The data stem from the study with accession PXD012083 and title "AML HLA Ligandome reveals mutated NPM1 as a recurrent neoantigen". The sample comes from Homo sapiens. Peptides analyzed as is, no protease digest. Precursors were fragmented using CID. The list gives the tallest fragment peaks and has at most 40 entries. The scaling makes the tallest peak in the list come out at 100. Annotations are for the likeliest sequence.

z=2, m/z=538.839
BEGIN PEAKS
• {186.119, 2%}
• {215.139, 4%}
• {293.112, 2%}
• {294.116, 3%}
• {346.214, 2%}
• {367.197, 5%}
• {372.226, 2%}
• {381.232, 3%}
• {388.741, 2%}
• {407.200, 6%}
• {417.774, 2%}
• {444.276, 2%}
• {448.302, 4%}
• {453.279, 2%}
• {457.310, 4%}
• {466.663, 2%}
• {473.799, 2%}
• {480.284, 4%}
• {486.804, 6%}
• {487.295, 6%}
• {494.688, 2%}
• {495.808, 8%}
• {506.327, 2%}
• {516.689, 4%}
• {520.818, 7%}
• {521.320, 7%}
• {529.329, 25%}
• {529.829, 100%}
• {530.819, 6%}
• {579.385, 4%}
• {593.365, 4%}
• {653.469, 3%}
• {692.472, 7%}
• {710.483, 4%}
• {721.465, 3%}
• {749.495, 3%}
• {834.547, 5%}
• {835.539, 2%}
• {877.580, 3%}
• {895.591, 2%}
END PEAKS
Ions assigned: y3 at 367.197, y4 at 480.284, y5 at 593.365, y6 at 721.465, y7 at 834.547, y7²⁺ at 417.774, b6 at 710.483, b8 at 895.591, b8²⁺ at 448.302, b5-H2O at 579.385, b6-H2O at 692.472, b7-H2O at 749.495, b8-H2O at 877.580, a2 at 215.139, parent-H2O²⁺ at 529.829
Possible identities:
1. EIIKIIGKY, probability 0.99
Intensity explained: 58% | Backbone bonds with an ion: 6 of 8 | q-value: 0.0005 | Protein match: Protein furry homolog-like (FRYL, O94915) | Residues whose order the peaks leave open: E1-I2, G7-K8